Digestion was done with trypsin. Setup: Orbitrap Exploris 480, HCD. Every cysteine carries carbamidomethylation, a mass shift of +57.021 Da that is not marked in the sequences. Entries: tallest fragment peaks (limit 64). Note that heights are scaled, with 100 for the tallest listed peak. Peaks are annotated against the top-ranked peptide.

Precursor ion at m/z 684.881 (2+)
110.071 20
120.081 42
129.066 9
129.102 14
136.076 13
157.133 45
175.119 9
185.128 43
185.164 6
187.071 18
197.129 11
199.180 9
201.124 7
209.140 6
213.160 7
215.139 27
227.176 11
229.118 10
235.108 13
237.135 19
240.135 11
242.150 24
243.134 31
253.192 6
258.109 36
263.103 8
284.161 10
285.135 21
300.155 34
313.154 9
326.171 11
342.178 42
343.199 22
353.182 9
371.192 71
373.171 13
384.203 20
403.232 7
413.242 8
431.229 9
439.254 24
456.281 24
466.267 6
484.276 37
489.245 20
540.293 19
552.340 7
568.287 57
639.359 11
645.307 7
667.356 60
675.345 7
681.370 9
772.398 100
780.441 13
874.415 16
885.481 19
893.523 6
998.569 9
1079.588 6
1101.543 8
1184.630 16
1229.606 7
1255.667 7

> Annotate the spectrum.
y3 at 342.18; y4 at 489.25; y6 at 675.35; y7 at 772.40; y8 at 885.48; y9 at 998.57; y11 at 1184.63; y12 at 1255.67; b2 at 185.13; b3 at 242.15; b4 at 371.19; b5 at 484.28; b4-H2O at 353.18; b5-H2O at 466.27; a2 at 157.13; a4 at 343.20; a5 at 456.28; internal AG at 129.07; internal GE at 187.07; internal LL-CO at 199.18; internal HV-CO at 209.14; internal EL-CO at 215.14; internal LL at 227.18; internal HV at 237.14; internal EL at 243.13; internal AGE at 258.11; internal PSV at 284.16; internal FH at 285.14; internal GEL at 300.16; internal VFH at 384.20; internal GELL at 413.24; internal PSVF at 431.23; internal PSVFH at 568.29; internal PSVFHV at 667.36; imm(H) at 110.07; imm(F) at 120.08

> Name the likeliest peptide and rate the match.
  IAGELLPSVFHVS: 99%

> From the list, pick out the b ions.
b2, b3, b4 and b5.

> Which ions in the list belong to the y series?
y3, y4, y6, y7, y8, y9, y11 and y12.

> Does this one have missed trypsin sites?
Zero.

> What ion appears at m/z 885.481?
At m/z 885.481 the ion is y8, which denotes the last 8 residues (LPSVFHVS), charge 1+.